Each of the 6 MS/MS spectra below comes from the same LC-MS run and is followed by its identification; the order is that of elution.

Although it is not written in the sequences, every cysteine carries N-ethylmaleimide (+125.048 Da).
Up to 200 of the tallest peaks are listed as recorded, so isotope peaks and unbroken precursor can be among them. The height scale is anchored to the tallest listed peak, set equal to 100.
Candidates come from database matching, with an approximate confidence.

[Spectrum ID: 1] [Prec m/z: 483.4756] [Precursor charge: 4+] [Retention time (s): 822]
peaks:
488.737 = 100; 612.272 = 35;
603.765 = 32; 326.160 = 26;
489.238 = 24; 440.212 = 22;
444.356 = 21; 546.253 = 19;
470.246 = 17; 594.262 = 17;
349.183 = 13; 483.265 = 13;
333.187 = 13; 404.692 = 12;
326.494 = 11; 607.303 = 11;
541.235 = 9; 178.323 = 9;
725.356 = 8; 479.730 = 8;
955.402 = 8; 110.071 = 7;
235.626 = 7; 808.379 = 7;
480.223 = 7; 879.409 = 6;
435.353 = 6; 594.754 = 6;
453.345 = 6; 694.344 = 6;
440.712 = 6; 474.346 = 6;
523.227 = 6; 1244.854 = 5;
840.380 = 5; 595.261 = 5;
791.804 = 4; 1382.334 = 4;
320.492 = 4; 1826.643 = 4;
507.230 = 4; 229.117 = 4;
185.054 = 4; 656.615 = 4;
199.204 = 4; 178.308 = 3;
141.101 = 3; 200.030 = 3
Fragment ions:
ion	m/z
y3 +SAR	333.19
y4 +H	470.25
y4 2+	235.63
y5 +H	607.30
y7 +NS	808.38
y7 2+	404.69
y8 +A	879.41
y8 2+	440.21
y9 2+ +P	488.74
y9 3+	326.16
y10 2+ +D	546.25
y11 2+ +D	603.77
b6	541.24
b7 +A	612.27
b8 +L	725.36
b9 +D	840.38
b10 +D	955.40
y9-H2O 2+	479.73
y9-NH3 2+	480.22
y11-H2O 2+	594.75
b6-H2O	523.23
b7-H2O	594.26
int. LD	229.12
int. PANSH	507.23
H immonium	110.07
y9 3+ isotope	326.49
y8 2+ isotope	440.71
y9 2+ isotope	489.24
y11-H2O 2+ isotope	595.26
Possible peptides: {"GATHSSALDDPANSHHSAR": 0.99}

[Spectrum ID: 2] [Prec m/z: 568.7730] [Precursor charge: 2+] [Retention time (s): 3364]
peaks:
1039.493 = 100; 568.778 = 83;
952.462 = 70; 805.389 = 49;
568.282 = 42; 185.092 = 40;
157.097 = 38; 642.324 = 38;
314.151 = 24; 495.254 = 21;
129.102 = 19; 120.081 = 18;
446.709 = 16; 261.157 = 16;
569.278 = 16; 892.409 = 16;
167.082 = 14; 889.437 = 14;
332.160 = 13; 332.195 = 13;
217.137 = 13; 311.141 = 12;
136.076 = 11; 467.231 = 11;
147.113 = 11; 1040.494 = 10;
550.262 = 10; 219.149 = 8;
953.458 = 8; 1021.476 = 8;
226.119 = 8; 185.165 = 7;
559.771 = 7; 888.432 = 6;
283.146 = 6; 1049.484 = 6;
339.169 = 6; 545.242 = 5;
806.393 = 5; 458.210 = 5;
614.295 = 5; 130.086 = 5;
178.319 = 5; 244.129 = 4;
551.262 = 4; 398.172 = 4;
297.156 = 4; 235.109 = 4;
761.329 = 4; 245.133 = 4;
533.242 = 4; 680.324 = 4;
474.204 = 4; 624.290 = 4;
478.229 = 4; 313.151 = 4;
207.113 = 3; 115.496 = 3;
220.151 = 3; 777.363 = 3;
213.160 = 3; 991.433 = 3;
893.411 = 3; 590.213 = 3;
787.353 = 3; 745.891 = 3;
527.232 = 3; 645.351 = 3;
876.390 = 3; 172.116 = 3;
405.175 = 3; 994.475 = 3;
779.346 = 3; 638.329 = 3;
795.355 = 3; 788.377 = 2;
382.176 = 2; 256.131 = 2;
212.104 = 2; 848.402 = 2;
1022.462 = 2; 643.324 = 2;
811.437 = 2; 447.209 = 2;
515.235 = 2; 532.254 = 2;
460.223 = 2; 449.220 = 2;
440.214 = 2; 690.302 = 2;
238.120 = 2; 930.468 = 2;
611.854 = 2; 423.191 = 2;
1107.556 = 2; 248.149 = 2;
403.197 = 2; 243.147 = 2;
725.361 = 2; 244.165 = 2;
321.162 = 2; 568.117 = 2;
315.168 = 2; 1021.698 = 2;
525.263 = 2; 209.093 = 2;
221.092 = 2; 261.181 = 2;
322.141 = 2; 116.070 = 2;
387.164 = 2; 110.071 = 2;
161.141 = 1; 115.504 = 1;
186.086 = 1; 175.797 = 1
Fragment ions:
ion	m/z
y1 +K	147.11
y2 +N	261.16
y3 +A	332.20
y4 +Y	495.25
y5 +F	642.32
y6 +Y	805.39
y6 2+	403.20
y7 +F	952.46
y8 +S	1039.49
b2 +PS	185.09
b3 +F	332.16
b7	876.39
y1-H2O	129.10
y1-NH3	130.09
y2-H2O	243.15
y2-NH3	244.13
y3-NH3	315.17
y4-NH3	478.23
y5-NH3 2+	313.15
y8-H2O	1021.48
y8-NH3	1022.46
b2-H2O	167.08
b3-H2O	314.15
b5-H2O	624.29
b6-H2O	787.35
a2	157.10
a7	848.40
precursor-H2O 2+	559.77
precursor 2+	568.78
int. AN	186.09
int. SF-CO	207.11
int. SF	235.11
int. FY-CO	283.15
int. FY	311.14
int. FYA	382.18
int. SFY	398.17
int. FYF	458.21
int. YFY	474.20
int. SFYF	545.24
F immonium	120.08
Y immonium	136.08
precursor 2+ isotope	569.28
y5 isotope	643.32
y6 isotope	806.39
y7 isotope	953.46
y8 isotope	1040.49
Possible peptides: {"PSFYFYANK": 0.99}

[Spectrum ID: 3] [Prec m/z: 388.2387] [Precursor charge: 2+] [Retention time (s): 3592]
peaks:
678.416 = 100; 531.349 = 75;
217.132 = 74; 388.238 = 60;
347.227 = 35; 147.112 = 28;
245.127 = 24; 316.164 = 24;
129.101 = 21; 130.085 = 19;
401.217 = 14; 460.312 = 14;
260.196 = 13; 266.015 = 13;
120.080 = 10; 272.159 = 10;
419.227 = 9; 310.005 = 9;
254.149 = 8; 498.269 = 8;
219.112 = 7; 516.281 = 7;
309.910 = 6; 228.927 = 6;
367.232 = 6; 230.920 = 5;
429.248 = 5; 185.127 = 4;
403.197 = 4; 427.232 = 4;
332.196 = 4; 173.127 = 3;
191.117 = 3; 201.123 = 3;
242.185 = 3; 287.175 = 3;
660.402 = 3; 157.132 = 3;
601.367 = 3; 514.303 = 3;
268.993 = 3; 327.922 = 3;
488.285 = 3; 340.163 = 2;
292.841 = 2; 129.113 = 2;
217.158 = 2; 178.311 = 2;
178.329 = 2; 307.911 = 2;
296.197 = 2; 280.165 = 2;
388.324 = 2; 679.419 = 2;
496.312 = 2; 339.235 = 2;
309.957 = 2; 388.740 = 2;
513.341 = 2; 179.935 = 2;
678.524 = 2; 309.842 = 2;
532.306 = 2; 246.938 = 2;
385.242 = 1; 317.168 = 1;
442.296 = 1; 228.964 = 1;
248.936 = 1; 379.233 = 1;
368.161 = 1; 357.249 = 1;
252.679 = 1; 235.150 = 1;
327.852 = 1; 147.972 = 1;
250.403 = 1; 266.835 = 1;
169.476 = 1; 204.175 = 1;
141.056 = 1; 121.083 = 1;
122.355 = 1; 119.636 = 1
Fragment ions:
ion	m/z
y1 +K	147.11
y2 +L	260.20
y3 +S	347.23
y4 +I	460.31
y5 +A	531.35
y6 +F	678.42
b2 +PF	245.13
b3 +A	316.16
b4 +I	429.25
b5 +S	516.28
y1-H2O	129.10
y1-NH3	130.09
y2-H2O	242.19
y5-H2O	513.34
y6-H2O	660.40
b5-H2O	498.27
a2	217.13
a5	488.29
precursor-H2O 2+	379.23
precursor 2+	388.24
int. AI-CO	157.13
int. IS-CO	173.13
int. AI	185.13
int. FA-CO	191.12
int. IS	201.12
int. FA	219.11
int. AIS-H2O	254.15
int. AIS	272.16
int. FAI	332.20
int. AISL	385.24
int. FAIS	419.23
F immonium	120.08
F immonium isotope	121.08
b3 isotope	317.17
precursor 2+ isotope	388.74
y6 isotope	679.42
Possible peptides: {"PFAISLK": 0.99}

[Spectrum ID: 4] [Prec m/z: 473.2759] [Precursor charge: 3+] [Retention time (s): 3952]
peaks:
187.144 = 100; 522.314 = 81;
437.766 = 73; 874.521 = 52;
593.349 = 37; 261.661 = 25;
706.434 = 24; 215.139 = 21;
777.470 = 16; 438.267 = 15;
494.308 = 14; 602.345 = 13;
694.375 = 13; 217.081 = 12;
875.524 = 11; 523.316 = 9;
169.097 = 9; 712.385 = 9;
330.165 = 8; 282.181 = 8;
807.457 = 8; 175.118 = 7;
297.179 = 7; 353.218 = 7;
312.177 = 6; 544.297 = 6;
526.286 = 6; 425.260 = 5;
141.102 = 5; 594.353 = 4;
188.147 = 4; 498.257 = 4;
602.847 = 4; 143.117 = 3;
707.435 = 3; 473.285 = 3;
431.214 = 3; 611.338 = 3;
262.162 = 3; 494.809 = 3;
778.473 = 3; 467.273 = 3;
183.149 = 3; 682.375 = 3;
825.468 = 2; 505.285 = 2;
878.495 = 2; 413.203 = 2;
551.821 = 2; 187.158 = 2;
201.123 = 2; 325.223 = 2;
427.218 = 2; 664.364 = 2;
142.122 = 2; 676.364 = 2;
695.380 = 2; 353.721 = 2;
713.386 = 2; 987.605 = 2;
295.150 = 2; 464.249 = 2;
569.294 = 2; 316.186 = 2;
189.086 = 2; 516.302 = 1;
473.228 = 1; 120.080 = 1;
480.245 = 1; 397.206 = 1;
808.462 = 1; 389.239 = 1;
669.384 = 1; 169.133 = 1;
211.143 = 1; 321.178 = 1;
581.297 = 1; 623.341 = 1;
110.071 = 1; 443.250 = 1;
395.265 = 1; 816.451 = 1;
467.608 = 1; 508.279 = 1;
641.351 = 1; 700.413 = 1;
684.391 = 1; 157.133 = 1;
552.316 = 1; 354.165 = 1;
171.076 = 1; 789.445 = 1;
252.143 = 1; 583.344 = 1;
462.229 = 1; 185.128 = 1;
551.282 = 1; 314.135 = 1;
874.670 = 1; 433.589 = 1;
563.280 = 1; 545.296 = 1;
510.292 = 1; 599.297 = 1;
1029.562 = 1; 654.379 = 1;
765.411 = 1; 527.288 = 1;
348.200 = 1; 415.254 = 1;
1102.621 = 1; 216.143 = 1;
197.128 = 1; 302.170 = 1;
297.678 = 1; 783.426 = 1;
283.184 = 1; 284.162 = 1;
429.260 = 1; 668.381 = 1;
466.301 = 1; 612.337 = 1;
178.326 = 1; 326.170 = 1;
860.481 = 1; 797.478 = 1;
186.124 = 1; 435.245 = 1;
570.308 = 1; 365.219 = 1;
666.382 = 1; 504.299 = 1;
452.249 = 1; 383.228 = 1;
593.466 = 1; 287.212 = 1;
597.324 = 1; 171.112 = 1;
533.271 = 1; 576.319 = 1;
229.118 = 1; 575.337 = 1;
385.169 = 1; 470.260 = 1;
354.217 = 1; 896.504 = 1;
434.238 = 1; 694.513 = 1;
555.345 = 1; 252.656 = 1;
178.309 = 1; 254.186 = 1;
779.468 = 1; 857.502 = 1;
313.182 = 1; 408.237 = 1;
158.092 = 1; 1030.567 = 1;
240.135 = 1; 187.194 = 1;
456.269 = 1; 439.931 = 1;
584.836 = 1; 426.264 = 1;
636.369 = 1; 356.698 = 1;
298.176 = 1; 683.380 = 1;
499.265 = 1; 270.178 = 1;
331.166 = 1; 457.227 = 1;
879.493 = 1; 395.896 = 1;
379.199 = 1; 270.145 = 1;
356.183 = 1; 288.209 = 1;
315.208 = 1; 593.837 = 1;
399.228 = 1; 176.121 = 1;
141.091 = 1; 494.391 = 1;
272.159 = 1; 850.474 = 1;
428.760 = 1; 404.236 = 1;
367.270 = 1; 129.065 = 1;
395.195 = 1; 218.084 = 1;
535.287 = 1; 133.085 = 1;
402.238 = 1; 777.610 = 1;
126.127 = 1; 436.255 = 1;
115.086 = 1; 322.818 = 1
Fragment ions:
ion	m/z
y1 +R	175.12
y2 +H	312.18
y3 +I	425.26
y4 +P	522.31
y4 2+	261.66
y5 +A	593.35
y5 2+	297.18
y6 +L	706.43
y7 +A	777.47
y7 2+	389.24
y8 +P	874.52
y8 2+	437.77
y9 +L	987.61
y9 2+	494.31
y10 2+ +D	551.82
y11 2+ +T	602.35
b2 +TL	215.14
b3 +T	316.19
b4 +D	431.21
b5 +L	544.30
b6 +P	641.35
b7 +A	712.39
b8 +L	825.47
b9 +A	896.50
y1-NH3	158.09
y2-NH3	295.15
y3-NH3	408.24
y4-H2O	504.30
y4-NH3	505.29
y5-NH3	576.32
y8-NH3	857.50
y11-NH3 2+	593.84
b2-H2O	197.13
b3-H2O	298.18
b4-H2O	413.20
b5-H2O	526.29
b6-H2O	623.34
b7-H2O	694.38
b8-H2O	807.46
b9-H2O	878.50
a2	187.14
a5	516.30
a7	684.39
a8	797.48
precursor-H2O 3+	467.27
int. PA-CO	141.10
int. AL-CO	157.13
int. PA	169.10
int. LP-CO	183.15
int. AL	185.13
int. TD-CO	189.09
int. DL-CO	201.12
int. LP	211.14
int. TD	217.08
int. DL	229.12
int. LPA	282.18
int. DLP	326.17
int. LTD	330.17
int. PIH	348.20
int. PALA	353.22
int. LPAL	395.27
int. DLPA	397.21
int. TDLP	427.22
int. LTDL	443.25
H immonium	110.07
y1 isotope	176.12
a2 isotope	188.15
b2 isotope	216.14
int. TD isotope	218.08
y4 2+ isotope	262.16
int. LPA isotope	283.18
y5 2+ isotope	297.68
y2 isotope	313.18
int. LTD isotope	331.17
y3 isotope	426.26
y8 2+ isotope	438.27
precursor-H2O 3+ isotope	467.61
y9 2+ isotope	494.81
y4 isotope	523.32
b5-H2O isotope	527.29
b5 isotope	545.30
y5 isotope	594.35
y11 2+ isotope	602.85
b7-H2O isotope	695.38
y6 isotope	707.44
b7 isotope	713.39
y7 isotope	778.47
b8-H2O isotope	808.46
y8 isotope	875.52
b9-H2O isotope	879.49
Possible peptides: {"TLTDLPALAPIHR": 0.99}

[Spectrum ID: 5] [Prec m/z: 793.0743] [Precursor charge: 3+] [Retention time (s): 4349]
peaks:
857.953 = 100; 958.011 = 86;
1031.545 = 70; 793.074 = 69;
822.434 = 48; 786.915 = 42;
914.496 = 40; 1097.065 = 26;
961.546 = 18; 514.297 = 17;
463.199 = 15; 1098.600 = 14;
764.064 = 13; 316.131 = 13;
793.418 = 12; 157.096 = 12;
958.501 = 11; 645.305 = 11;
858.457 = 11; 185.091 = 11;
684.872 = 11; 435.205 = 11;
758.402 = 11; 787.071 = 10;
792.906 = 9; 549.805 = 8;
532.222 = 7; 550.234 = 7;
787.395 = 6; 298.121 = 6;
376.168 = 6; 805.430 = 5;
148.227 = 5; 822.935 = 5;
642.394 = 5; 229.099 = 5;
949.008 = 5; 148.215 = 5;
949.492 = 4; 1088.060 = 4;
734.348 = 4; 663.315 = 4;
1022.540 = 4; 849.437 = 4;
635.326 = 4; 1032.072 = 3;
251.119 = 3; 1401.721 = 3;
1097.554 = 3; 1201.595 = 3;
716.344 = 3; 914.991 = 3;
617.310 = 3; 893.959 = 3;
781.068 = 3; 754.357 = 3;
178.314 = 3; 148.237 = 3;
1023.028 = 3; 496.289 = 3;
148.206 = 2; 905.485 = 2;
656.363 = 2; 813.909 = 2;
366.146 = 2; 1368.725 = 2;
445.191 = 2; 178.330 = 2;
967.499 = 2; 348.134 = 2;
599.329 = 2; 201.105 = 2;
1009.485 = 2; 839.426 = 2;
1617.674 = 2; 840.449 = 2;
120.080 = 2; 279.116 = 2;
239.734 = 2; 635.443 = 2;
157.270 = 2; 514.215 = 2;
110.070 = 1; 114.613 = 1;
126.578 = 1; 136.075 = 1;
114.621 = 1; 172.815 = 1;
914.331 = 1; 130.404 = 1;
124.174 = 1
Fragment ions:
ion	m/z
y5	514.30
y6 +K	642.39
y9 +GVY	961.55
y10 +H	1098.60
y10 2+	549.81
y12 2+ +NV	656.36
y13 +G	1368.73
y13 2+	684.87
y14 2+ +F	758.40
y15 2+ +G	786.92
y16 2+ +A	822.43
y17 2+ +A	857.95
y18 2+ +I	914.50
y19 2+ +S	958.01
y20 2+ +F	1031.55
y21 2+ +M	1097.07
y22 3+ +P	764.06
b2 +SP	185.09
b3 +M	316.13
b4 +F	463.20
b5 +S	550.23
b6 +I	663.32
b7 +A	734.35
b10 +AGF	1009.49
y17-NH3 2+	849.44
y19-H2O 2+	949.01
y19-NH3 2+	949.49
y20-H2O 2+	1022.54
y20-NH3 2+	1023.03
y21-H2O 2+	1088.06
b3-H2O	298.12
b4-H2O	445.19
b5-H2O	532.22
b6-H2O	645.31
b7-H2O	716.34
a2	157.10
a4	435.21
precursor-H2O 3+	787.07
precursor-NH3 3+	787.40
precursor 3+	793.07
int. PM-CO	201.11
int. PM	229.10
int. MF-CO	251.12
int. MF	279.12
int. MFS-H2O	348.13
int. MFS	366.15
int. PMF	376.17
H immonium	110.07
F immonium	120.08
Y immonium	136.08
y16 2+ isotope	822.94
y17 2+ isotope	858.46
y18 2+ isotope	914.99
Possible peptides: {"SPMFSIAAGFGNVHGVYKPGNVK": 0.99}

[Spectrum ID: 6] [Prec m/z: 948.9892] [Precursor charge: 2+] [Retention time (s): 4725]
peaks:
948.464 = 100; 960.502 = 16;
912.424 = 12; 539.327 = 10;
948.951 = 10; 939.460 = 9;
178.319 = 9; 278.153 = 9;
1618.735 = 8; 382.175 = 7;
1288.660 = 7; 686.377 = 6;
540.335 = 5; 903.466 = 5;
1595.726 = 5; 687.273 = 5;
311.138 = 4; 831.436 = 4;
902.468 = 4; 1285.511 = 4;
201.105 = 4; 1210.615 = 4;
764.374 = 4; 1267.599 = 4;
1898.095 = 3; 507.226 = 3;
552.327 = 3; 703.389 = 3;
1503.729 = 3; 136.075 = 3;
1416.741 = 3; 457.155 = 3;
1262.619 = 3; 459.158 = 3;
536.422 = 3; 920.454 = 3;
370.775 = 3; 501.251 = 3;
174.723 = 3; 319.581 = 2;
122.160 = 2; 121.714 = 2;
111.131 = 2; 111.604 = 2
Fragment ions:
ion	m/z
y8	960.50
y11 +SQI	1288.66
y12 +Q	1416.74
b2 +YF	311.14
b3 +A	382.18
b8-NH3	920.45
Y immonium	136.08
Possible peptides: {"YFAVQSQIPYDVLEPK": 0.85, "other": 0.15}

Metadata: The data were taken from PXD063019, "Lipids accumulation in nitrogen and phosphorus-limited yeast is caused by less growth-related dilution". The study covers Yarrowia lipolytica and Rhodotorula toruloides. The sample: strain: IFO0880; material: cells; method: label-free data-dependent acquisition, Orbitrap Fusion Lumos. The digest was prepared with trypsin. The fragments were produced by HCD.